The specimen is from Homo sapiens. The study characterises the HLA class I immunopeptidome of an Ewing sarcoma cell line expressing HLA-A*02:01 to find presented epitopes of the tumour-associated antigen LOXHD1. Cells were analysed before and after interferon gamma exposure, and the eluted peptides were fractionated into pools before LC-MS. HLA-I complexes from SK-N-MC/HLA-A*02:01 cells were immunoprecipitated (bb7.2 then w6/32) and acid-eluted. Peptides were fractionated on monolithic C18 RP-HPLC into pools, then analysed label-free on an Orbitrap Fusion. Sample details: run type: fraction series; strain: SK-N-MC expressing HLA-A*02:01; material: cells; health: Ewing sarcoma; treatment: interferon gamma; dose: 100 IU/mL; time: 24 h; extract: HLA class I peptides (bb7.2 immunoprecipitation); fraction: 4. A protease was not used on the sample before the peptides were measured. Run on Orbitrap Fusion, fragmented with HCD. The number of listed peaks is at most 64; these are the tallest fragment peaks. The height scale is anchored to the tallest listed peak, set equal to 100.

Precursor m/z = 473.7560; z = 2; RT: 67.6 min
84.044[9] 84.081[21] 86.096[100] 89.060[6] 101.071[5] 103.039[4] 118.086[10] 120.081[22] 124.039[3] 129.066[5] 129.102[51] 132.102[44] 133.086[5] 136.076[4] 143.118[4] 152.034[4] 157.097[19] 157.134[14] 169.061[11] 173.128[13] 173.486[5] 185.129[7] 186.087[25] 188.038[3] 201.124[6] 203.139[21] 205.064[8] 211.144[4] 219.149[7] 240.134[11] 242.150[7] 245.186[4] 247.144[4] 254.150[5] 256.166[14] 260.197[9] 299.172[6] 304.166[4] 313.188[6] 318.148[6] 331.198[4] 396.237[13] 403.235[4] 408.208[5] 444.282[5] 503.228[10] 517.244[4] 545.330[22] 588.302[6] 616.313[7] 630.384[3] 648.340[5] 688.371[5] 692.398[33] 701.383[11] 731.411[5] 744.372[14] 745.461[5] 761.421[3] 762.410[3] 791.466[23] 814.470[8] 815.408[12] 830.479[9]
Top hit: GQIGM[+15.9949]IQAL - 99%
Formula: C40H71N11O13S | Intensity explained: 41% | Bonds covered: 6 of 8 | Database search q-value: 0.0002 | Observed mass: 945.497 Da
Fragment matches:
84.044,immonium Q-NH3
86.096,immonium L/I
101.071,immonium Q
132.102,y1
169.061,b2-NH3
185.129,y2-H2O
186.087,b2
203.139,y2
299.172,b3
313.188,y3-H2O
318.148,int. IGM[+15.9949]
331.198,y3
444.282,y4
503.228,b5
616.313,b6
648.340,y6
744.372,b7
761.421,y7
815.408,b8
Probable co-eluting peptide: GVVFGVEKL, charge 2, m/z 474.28; its peaks: b2 157.097, b3 256.166, y2 260.197, b4 403.235, y5 545.330, b7 688.371, y6 692.398, y7 791.466